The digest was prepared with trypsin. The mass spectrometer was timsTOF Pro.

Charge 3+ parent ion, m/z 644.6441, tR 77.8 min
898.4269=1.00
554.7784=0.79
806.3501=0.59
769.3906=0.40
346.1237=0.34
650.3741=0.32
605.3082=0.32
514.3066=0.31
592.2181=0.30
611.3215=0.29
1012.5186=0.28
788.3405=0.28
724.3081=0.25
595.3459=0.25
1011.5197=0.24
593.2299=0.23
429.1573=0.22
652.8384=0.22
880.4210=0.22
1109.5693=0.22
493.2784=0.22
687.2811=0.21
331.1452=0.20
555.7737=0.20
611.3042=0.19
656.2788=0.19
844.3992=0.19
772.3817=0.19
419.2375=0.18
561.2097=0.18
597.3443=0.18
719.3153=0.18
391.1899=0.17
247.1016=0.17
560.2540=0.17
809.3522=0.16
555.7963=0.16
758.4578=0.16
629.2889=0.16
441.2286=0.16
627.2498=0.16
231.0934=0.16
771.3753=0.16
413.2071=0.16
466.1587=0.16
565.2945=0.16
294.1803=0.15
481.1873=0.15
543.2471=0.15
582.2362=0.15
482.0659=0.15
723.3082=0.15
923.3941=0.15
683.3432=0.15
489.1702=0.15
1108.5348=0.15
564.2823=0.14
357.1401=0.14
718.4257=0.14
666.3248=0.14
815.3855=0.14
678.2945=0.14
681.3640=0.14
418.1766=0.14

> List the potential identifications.
TYTDELTPIESAMSVFK (near certain)

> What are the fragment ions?
y2 at 294.1803, y5 at 611.3215, y7 at 769.3906, y8 at 898.4269, y9 at 1011.5197, y10^2 at 554.7784, y11^2 at 605.3082, b4 at 481.1873, b6 at 723.3082, y8-H2O at 880.4210, y12-H2O^2 at 652.8384, b2-H2O at 247.1016, b5-H2O at 592.2181, b7-H2O at 806.3501, TDE internal at 346.1237, ELTP internal at 441.2286, PIESAM internal at 629.2889, y9 13C at 1012.5186

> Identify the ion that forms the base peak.
The m/z 898.4269 peak is y8, meaning the last 8 residues (ESAMSVFK), charge 1+.

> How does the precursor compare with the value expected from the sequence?
Theory gives m/z 644.6484; the error is then -6.7 ppm.